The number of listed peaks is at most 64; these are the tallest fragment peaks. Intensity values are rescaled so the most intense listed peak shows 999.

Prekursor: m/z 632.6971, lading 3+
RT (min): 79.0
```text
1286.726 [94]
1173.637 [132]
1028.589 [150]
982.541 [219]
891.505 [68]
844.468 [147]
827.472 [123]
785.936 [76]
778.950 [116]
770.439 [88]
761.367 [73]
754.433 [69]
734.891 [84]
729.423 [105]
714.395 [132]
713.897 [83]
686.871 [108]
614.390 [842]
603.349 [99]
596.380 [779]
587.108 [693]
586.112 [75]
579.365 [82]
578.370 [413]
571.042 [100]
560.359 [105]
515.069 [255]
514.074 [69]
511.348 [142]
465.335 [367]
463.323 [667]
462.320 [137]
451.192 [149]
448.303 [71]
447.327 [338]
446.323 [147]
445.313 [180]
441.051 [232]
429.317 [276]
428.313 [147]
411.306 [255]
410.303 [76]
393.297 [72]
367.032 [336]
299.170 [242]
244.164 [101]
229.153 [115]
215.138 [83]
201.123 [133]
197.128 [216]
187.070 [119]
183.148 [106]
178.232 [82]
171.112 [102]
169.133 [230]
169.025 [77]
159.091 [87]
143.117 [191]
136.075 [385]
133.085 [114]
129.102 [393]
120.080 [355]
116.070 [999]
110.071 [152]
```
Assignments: 116.070 [y1 +P]; 215.138 [y2 +V]; 171.112 [b2 +GL]; 299.170 [b3 +Q]; 754.433 [b6 +IWR]; 982.541 [b8 +VE]; 686.871 [b11++ +KFD]; 197.128 [y2-H2O]; 734.891 [b12-NH3++]; 143.117 [a2]; 120.080 [imm F]; 159.091 [imm W]
Sequences that fit:
#1 GLQIWRVEKFDLVPVP 90%
Mods: none | Chemical formula: C91H142N22O22 | Calculated monoisotopic mass: 1895.0669 Da | Precursor mass error: +1.4 ppm | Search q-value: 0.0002 | Precursor neutral mass: 1895.069 Da

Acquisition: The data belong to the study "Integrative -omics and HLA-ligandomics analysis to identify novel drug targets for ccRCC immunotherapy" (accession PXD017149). The material is from Homo sapiens. Experimental condition: material: tumor tissue; clinical group: clear cell renal cell carcinoma; extract: HLA class II peptides (Tü39 and L243 immunoprecipitation). Sample preparation did not include digestion with a protease. For these measurements the instrument was LTQ Orbitrap and fragmentation was done by HCD.